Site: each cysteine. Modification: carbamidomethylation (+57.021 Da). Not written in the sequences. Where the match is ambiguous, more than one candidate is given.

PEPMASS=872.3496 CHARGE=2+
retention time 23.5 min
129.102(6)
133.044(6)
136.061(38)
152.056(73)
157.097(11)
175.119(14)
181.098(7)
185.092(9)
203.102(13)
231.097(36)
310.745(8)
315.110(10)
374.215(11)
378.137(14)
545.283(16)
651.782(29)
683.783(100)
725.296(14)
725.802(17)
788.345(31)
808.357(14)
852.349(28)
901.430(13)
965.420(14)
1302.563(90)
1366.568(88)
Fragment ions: 175.119: y1; 374.215: y3; 545.283: y5; 852.349: y7; 965.420: y8; 1366.568: y12; 683.783: y12^2; 231.097: b2; 378.137: b3; 788.345: y7-CH4SO; 901.430: y8-CH4SO; 1302.563: y12-CH4SO; 203.102: a2; 315.110: internal PGC; 133.044: Imm-C(cam)
Possible sequences:
#1 TEM[Oxidation]PGCSLCM[Oxidation]GNQAR - confident
Chemical formula: C65H110N22O26S4 | Mass error: +0.1 ppm | Precursor neutral mass: 1742.685 Da | Order taken from the database: T1-E2, P4-S7, C9-M10, G11-N12, Q13-A14

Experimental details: The digestion used trypsin. Which instrument? Q Exactive.